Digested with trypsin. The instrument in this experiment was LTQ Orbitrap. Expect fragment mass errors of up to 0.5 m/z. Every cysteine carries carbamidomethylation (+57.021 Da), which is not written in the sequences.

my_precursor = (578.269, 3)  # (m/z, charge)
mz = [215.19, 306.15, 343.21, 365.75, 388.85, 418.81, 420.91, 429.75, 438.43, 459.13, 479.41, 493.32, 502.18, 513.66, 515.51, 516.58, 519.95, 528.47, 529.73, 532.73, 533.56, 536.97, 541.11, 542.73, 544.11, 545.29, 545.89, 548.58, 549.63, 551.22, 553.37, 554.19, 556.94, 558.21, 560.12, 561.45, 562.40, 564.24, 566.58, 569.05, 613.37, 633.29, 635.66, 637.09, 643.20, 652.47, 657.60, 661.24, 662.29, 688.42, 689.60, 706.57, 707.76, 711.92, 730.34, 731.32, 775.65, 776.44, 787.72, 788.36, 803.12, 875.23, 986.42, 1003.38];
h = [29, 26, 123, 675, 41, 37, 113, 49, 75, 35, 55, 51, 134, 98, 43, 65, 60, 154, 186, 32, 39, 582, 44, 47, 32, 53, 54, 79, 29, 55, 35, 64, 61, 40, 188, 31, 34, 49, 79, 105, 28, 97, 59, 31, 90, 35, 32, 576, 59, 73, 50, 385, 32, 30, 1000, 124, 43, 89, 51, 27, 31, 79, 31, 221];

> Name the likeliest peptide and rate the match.
#1 ASYPEIDVQPPS[Phospho]PPR - high, 99%

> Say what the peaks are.
y6++ 365.75 | y7-H2O++ 420.91 | y8++ 479.41 | b9++ 502.18 | y9++ 536.97 | y5 633.29 | b6-H2O 643.20 | b6 661.24 | b6 isotope 662.29 | y12++ 706.57 | y6 730.34 | b7 776.44 | b9 1003.38